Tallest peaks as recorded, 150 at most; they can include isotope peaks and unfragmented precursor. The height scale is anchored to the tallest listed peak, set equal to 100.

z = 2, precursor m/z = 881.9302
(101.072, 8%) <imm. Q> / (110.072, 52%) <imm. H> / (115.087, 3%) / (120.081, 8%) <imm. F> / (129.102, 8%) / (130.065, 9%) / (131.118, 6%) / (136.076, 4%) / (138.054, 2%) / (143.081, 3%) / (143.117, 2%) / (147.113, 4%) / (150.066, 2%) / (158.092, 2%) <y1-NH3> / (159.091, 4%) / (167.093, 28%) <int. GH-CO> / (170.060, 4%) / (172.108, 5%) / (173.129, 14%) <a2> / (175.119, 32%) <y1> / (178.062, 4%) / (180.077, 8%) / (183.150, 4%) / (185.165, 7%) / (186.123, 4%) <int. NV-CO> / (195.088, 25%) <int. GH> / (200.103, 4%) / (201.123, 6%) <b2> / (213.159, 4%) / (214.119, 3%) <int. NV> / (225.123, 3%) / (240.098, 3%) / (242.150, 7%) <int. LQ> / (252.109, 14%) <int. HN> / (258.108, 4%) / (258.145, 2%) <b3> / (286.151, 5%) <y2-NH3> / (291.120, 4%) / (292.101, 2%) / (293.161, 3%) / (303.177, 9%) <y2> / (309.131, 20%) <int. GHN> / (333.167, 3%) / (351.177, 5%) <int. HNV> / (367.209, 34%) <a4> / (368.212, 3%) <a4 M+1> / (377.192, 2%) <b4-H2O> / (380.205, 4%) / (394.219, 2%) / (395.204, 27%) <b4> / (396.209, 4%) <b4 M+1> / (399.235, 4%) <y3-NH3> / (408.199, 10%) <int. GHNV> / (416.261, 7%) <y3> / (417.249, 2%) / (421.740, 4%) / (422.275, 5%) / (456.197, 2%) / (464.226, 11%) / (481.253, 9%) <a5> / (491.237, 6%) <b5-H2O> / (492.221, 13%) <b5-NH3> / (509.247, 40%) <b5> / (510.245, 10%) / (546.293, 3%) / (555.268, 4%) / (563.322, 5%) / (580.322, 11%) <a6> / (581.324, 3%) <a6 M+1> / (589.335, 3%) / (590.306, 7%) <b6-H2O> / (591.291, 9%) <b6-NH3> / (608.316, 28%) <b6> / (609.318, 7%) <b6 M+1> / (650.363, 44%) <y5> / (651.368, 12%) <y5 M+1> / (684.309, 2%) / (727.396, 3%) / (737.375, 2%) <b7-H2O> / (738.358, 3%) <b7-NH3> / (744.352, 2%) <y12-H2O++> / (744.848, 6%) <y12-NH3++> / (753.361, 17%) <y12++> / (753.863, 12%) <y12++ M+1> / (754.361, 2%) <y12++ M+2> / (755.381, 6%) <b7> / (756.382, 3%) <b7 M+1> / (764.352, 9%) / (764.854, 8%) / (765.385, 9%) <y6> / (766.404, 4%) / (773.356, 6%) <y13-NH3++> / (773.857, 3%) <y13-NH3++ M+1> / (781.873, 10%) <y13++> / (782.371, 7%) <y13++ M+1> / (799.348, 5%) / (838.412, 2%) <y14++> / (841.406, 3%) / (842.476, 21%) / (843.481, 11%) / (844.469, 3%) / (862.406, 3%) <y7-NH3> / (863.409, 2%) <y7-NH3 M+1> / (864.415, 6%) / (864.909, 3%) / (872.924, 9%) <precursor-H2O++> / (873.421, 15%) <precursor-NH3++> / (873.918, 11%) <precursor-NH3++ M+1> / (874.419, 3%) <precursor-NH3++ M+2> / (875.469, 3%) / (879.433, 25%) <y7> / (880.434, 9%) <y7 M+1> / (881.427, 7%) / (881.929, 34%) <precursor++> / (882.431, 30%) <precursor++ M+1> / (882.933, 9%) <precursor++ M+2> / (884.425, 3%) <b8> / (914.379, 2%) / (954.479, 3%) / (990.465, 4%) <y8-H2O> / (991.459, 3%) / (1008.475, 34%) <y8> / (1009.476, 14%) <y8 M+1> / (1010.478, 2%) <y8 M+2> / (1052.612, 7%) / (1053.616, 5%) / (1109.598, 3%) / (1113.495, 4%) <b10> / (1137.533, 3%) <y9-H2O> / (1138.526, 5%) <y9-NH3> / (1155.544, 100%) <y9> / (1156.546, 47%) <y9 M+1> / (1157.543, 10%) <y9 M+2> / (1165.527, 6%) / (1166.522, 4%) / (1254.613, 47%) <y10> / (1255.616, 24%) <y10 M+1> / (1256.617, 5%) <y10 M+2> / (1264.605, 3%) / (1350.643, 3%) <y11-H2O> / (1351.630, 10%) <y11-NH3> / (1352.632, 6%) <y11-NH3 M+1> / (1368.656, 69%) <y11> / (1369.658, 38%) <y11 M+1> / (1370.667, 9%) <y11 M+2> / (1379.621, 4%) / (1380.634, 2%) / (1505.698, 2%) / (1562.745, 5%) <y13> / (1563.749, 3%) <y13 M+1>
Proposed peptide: SLGHNVFENDSFLQR
Reliability: 0.99
Elemental formula: C77H115N23O25
Matched intensity: 80%
Bond coverage: 13 of 14

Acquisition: The origin of the sample is Homo sapiens. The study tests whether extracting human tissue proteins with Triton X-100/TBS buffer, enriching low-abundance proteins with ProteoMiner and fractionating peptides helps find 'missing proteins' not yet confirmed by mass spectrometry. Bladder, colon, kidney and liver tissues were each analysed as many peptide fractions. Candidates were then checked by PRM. Sample details: material: liver tissue; method: LC-MS/MS, Q Exactive HF. The fragments were produced by HCD.